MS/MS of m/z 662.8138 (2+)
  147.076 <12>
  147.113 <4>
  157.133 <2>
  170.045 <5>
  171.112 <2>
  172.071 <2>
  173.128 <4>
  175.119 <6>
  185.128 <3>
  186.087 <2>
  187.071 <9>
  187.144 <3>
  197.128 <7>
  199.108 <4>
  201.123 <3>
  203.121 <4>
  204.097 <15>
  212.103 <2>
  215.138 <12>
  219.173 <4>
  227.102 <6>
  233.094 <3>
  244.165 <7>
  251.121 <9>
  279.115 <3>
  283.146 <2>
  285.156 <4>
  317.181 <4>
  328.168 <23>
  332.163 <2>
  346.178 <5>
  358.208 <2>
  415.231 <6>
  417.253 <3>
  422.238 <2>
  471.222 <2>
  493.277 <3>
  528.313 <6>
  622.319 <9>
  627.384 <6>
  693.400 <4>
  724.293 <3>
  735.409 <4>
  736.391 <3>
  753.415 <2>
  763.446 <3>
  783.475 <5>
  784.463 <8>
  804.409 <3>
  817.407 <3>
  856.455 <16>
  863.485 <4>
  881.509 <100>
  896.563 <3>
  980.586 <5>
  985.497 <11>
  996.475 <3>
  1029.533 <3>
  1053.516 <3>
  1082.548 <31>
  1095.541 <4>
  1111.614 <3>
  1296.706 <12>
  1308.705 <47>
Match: MFGSSVDLGNLGQ
Confidence: fairly high
Other candidates: -
Modified residues: none | Chemical formula: C56H89N15O20S | Theoretical neutral mass: 1323.6129 Da | Backbone bonds with an ion: 5 of 12 | Source protein: cAMP-dependent protein kinase type II-alpha regulatory subunit (PRKAR2A, P13861) | Protein positions: 392-404 | Observed mass: 1323.613 Da | Residues whose order the peaks leave open: M1-F2, G3-D7, L8-N10
Annotation:
147.076  y_1
186.087  y_2-H2O
187.071  y_2-NH3
204.097  y_2
251.121  a_2
279.115  b_2
317.181  y_3
471.222  y_5-NH3
724.293  b_7

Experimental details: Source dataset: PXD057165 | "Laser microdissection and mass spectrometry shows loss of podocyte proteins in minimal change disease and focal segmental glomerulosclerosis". Sample from Homo sapiens. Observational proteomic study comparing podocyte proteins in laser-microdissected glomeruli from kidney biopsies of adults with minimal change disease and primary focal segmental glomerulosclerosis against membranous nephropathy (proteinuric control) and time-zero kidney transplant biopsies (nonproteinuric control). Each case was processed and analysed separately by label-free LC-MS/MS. Conditions of this sample: material: kidney glomeruli (laser-microdissected, FFPE biopsy); clinical group: membranous nephropathy. Proteins were proteolysed with trypsin. Mass spectrometer used: Q Exactive.